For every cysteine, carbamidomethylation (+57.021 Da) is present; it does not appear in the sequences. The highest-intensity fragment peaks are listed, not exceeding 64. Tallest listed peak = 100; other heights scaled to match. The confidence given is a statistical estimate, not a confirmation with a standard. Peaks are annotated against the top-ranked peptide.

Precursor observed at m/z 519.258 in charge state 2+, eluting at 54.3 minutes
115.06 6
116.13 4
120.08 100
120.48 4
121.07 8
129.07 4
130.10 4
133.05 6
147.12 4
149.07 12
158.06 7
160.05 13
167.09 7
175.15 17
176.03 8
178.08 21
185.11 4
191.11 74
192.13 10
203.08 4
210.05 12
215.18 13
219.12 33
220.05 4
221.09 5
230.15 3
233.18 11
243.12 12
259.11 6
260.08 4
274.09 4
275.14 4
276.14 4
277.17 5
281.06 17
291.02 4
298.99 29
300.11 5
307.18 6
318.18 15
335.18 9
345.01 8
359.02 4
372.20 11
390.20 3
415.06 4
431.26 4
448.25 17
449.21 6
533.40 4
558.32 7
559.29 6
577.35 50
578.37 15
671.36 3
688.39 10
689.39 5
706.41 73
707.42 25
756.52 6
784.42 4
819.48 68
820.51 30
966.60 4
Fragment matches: 120.08 is F immonium, 158.06 is y1-17, 175.15 is y1, 191.11 is a2, 219.12 is b2, 318.18 is y2-17, 335.18 is y2, 431.26 is y3-17, 448.25 is y3, 449.21 is y3 M+1, 577.35 is y4, 578.37 is y4 M+1, 688.39 is y5-18, 706.41 is y5, 707.42 is y5 M+1, 819.48 is y6, 820.51 is y6 M+1, 966.60 is y7
Possible sequences:
  AFLEEICR, probability 99%
Elemental formula: C45H72N12O14S; Peptide ends: one end was not made by the enzyme

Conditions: Digested with trypsin. Method used for fragmentation: HCD. The fragment scans are low resolution (about ±0.5 m/z).